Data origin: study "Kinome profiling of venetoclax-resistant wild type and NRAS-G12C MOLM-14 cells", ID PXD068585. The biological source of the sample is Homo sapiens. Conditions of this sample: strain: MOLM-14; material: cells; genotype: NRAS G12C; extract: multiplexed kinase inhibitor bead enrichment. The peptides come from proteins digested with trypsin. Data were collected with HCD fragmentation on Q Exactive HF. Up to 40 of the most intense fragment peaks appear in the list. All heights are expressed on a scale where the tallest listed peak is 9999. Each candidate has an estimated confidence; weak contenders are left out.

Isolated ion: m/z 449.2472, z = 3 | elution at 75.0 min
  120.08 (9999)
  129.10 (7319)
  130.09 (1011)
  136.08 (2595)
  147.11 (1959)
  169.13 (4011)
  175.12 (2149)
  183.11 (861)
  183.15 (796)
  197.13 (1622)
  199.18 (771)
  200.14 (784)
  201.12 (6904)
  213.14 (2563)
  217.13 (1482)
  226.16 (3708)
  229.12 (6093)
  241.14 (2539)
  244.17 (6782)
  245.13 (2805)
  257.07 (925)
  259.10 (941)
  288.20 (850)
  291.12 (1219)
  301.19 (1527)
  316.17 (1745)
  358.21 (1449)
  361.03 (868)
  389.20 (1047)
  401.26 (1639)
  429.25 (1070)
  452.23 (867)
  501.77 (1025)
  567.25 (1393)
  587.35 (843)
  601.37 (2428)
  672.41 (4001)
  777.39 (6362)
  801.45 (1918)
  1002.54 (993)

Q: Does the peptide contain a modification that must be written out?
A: None to report.

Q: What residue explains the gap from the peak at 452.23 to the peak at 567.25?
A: Taking the difference yields 115.02, in agreement with aspartate (D), residue mass 115.03.

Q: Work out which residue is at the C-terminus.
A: R, arginine.

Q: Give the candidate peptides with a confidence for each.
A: {"FPVPKPIDYNR": 0.99}

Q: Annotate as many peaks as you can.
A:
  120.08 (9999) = Imm-F
  129.10 (7319) = ?
  130.09 (1011) = ?
  136.08 (2595) = Imm-Y
  147.11 (1959) = ?
  169.13 (4011) = ?
  175.12 (2149) = y1+
  183.11 (861) = ?
  183.15 (796) = ?
  197.13 (1622) = ?
  199.18 (771) = ?
  200.14 (784) = ?
  201.12 (6904) = ?
  213.14 (2563) = ?
  217.13 (1482) = a2+
  226.16 (3708) = ?
  229.12 (6093) = ?
  241.14 (2539) = ?
  244.17 (6782) = ?
  245.13 (2805) = b2+
  257.07 (925) = ?
  259.10 (941) = ?
  288.20 (850) = ?
  291.12 (1219) = ?
  301.19 (1527) = ?
  316.17 (1745) = ?
  358.21 (1449) = ?
  361.03 (868) = ?
  389.20 (1047) = y6++
  401.26 (1639) = ?
  429.25 (1070) = ?
  452.23 (867) = y3+
  501.77 (1025) = y8++
  567.25 (1393) = y4+
  587.35 (843) = ?
  601.37 (2428) = ?
  672.41 (4001) = ?
  777.39 (6362) = y6+
  801.45 (1918) = ?
  1002.54 (993) = y8+

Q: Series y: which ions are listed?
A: y1, y3, y4, y6 and y8.

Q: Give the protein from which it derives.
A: Serine/threonine-protein kinase RIO2 (RIOK2, Q9BVS4), residues 173 to 183.